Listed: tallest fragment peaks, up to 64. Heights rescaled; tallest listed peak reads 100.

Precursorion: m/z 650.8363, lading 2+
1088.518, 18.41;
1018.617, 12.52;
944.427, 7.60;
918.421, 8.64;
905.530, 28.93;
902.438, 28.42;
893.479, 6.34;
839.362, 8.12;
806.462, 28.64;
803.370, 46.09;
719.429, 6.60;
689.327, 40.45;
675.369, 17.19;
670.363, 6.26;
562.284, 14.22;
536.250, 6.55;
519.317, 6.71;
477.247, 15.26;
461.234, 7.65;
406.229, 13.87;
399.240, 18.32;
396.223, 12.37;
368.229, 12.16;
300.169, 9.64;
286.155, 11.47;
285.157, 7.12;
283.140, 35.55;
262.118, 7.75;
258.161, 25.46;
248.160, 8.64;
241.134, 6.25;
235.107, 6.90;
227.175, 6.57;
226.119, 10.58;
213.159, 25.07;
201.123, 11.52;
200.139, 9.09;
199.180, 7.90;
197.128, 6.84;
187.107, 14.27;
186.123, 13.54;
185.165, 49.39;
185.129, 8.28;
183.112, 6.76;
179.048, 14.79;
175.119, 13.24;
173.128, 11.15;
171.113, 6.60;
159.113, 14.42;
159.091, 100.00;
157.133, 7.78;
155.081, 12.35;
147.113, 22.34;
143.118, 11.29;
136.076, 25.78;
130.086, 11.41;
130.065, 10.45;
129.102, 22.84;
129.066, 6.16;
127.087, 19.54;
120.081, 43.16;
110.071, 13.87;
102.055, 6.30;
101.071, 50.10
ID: VLWVNPDC(cam)GLK
Reliability: 0.99
PTMs: carbamidomethylation on C8; Explained intensity: 37%; Bond coverage: 6 of 10; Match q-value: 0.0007; Order not fixed by the main ion series: V1-L2, P6-D7, C8-L10
Labelled peaks: {"immonium W": 159.091, "a2": 185.165, "y7": 803.370, "y6": 689.327, "y8": 902.438, "b2": 213.159, "y1-H2O": 129.102, "y1": 147.113, "y9": 1088.518, "b3": 399.240, "y4": 477.247, "y1-NH3": 130.086, "y9-NH3²⁺": 536.250}
Likely co-fragmented peptide: GPQIVSSIISTAK, 2+, precursor 650.87. Ions: b2 155.081, b3 283.140, b4 396.223, y4 406.229, y5 519.317, y7 719.429, y8 806.462, y9 905.530, y10 1018.617

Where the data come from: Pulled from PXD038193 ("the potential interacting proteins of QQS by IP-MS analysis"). The sample analysed here came from Arabidopsis thaliana. Cleavage enzyme: trypsin. Fragmentation by HCD; spectra measured on LTQ.